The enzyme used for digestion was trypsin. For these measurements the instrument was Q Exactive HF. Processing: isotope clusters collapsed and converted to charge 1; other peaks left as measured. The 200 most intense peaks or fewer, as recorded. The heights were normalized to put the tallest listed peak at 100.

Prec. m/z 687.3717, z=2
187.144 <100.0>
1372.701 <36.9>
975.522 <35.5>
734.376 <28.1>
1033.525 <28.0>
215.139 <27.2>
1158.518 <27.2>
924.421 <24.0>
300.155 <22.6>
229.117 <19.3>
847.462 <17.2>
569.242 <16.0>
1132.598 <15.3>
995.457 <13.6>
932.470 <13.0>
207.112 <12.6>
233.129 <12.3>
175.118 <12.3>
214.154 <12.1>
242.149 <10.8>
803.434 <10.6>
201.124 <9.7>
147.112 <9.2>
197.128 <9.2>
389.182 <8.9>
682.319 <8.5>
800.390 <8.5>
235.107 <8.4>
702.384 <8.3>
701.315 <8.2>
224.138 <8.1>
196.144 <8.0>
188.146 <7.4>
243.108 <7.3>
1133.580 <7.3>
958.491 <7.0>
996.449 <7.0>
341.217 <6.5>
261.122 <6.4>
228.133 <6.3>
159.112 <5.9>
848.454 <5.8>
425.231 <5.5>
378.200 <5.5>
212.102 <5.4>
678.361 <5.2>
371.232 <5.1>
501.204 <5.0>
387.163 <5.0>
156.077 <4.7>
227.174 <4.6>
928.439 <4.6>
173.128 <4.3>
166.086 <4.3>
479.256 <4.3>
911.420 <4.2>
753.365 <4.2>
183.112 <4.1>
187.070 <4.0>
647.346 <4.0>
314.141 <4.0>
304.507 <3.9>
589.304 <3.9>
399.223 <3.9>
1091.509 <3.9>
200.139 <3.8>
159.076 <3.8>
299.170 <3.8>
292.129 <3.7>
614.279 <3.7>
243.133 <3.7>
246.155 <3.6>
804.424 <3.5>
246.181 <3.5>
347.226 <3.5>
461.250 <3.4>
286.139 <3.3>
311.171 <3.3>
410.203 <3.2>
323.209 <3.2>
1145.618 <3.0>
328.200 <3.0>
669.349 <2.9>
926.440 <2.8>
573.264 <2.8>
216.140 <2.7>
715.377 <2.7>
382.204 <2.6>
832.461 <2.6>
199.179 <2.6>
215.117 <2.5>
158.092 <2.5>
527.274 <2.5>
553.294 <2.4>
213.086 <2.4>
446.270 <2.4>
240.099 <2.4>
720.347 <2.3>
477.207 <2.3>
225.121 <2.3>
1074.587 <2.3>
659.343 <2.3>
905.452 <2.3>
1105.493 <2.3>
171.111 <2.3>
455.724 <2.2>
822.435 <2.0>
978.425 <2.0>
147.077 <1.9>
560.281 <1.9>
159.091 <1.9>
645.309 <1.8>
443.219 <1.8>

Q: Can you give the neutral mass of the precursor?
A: Neutral mass = 2 × (m/z − 1.00728) = 1372.729 Da.

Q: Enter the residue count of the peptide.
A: Length: 13 residues.

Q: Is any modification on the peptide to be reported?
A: None to report.

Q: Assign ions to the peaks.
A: y(9) 975.522, y(7) 734.376, b(3) 300.155, b(2) 229.117, y(8) 847.462, y(1) 175.118, a(2) 201.124, y(9)-NH3 958.491, internal-VQL 341.217, precursor-H2O++ 678.361, y(9)-H2O++ 479.256, y(6) 647.346, b(4) 399.223, internal-AVQ 299.170, y(2) 246.155, internal-DAV 286.139, y(11) 1145.618, y(3)-NH3 328.200, y(1)-NH3 158.092, b(5) 527.274, y(4) 446.270, y(10) 1074.587

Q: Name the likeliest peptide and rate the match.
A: IDAVQLSNSTVAR (very strong)

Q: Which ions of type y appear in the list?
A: y1, y2, y4, y6, y7, y8, y9, y10 and y11.

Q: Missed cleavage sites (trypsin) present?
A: No missed cleavages.

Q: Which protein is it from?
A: Zinc finger BED domain-containing protein 5 (ZBED5, Q49AG3), residues 238 to 250.